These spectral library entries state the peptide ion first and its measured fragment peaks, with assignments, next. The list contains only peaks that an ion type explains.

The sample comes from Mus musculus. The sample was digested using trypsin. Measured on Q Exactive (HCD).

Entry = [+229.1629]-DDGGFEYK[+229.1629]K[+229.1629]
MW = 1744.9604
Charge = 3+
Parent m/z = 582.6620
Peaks
	102.056 <0.07> (imm E)
	120.081 <0.05> (imm F)
	136.076 <0.04> (imm Y)
	230.170 <1.00> (whole tag)
	345.198 <0.17> (b1)
	376.276 <0.31> (y1)
	448.803 <0.10> (y3^2+)
	460.225 <0.32> (b2)
	574.265 <0.07> (b4)
	643.879 <0.18> (y7^2+)
	685.855 <0.04> (b8^2+)
	701.391 <0.07> (y8^2+)
	721.337 <0.06> (b5)
	850.377 <0.12> (b6)
How sure: 0.99